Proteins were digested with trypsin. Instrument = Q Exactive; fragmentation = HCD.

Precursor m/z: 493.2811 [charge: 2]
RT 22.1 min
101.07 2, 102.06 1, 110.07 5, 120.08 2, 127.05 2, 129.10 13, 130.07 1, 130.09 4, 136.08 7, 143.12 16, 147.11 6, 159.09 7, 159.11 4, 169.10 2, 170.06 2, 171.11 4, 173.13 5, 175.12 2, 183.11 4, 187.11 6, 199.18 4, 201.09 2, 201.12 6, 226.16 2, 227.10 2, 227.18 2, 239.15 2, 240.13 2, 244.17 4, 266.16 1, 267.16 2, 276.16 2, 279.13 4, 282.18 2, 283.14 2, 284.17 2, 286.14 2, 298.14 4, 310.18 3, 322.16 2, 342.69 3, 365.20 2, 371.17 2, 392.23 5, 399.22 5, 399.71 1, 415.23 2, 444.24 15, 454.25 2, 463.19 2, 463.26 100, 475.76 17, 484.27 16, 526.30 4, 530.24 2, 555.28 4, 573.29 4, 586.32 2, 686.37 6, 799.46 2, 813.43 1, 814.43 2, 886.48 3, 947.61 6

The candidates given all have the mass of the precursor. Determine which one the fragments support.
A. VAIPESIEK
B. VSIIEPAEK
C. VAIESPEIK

B, namely VSIIEPAEK.

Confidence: confident
Ion assignments: [(102.06, "imm(E)"), (129.10, "y1-H2O"), (130.09, "y1-NH3"), (147.11, "y1"), (159.11, "a2"), (169.10, "b2-H2O"), (187.11, "b2"), (276.16, "y2"), (282.18, "b3-H2O"), (298.14, "internal-EPA"), (444.24, "y4"), (484.27, "precursor-H2O²⁺"), (555.28, "y5-H2O"), (573.29, "y5"), (686.37, "y6"), (799.46, "y7"), (886.48, "y8")]